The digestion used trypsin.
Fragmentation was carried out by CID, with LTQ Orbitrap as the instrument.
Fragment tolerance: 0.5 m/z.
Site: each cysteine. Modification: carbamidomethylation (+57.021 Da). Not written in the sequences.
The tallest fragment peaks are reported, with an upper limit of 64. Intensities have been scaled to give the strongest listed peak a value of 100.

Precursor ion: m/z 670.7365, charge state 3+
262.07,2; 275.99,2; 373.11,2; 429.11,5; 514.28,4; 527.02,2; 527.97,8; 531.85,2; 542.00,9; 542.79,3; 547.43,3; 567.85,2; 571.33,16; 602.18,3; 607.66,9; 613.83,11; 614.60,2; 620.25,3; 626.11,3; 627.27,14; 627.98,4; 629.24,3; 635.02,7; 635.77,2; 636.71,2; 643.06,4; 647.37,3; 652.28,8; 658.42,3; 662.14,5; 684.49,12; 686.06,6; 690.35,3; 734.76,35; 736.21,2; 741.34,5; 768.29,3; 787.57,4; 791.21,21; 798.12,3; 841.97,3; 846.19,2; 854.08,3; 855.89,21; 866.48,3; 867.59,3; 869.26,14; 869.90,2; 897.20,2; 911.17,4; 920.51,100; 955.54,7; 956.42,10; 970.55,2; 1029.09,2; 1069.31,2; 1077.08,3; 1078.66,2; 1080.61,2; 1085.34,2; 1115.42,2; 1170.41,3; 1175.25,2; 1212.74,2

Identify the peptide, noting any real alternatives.
- AVEELTLISGQKPVITLAK | 99%

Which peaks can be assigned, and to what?
429.11 [b4], 527.97 [y10++ or y15+++], 542.00 [b5], 571.33 [y11++ or b11++], 613.83 [y17+++], 627.98 [y12++], 643.06 [b6], 684.49 [y13++], 734.76 [y14++], 741.34 [y7], 791.21 [y15++], 855.89 [y16++], 869.26 [b8 or y8], 920.51 [y17++], 956.42 [b9]

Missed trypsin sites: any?
There are none.

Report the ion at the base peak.
m/z 920.51 corresponds to y17++, i.e. the last 17 residues (EELTLISGQKPVITLAK), charge 2+.

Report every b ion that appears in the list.
b4, b5, b6 and b9.

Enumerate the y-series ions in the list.
y7, y12, y13, y14, y15, y16 and y17.